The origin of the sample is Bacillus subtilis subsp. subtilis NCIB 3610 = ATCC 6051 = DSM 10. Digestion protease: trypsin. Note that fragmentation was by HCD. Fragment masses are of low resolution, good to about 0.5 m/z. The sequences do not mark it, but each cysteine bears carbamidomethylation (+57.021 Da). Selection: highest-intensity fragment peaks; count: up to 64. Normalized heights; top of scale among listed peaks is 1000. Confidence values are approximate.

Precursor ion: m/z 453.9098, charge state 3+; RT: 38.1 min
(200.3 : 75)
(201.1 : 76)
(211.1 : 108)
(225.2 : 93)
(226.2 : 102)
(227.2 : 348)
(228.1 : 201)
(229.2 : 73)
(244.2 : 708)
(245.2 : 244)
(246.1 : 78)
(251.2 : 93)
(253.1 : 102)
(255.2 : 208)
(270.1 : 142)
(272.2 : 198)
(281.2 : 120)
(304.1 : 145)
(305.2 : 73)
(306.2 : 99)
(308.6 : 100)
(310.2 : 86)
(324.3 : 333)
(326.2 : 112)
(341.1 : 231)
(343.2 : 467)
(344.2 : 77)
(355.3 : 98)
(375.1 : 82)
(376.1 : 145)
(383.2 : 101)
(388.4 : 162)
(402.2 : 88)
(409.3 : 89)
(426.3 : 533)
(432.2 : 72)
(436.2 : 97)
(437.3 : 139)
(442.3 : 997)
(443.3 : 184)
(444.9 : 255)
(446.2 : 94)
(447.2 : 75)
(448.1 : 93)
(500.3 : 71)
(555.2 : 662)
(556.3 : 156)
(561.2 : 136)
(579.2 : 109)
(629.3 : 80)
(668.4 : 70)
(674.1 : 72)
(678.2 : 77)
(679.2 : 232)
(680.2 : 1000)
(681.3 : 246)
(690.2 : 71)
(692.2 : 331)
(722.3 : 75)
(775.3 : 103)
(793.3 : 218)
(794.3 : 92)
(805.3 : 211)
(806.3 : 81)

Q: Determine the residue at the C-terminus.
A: Arginine [R].

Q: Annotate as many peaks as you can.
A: 442.3 = y4 | 555.2 = y5 | 343.2 = y3 | 692.2 = b6 | 805.3 = b7 | 272.2 = y2 | 443.3 = y4 iso1 | 556.3 = y5 iso1 | 561.2 = b5 | 281.2 = b5 2+ | 448.1 = precursor-H2O 3+ | 806.3 = b7 iso1 | 432.2 = b4 | 500.3 = b9-H2O 2+ | 668.4 = y6

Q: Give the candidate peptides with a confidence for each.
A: GKMDEMILVAPR
Reliability: 0.99

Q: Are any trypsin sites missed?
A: 1 left uncut: after K2.

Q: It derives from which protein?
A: Protein YmaB (ymaB, P50619), residues 2 to 13.

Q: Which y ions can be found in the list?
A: y2, y3, y4, y5 and y6.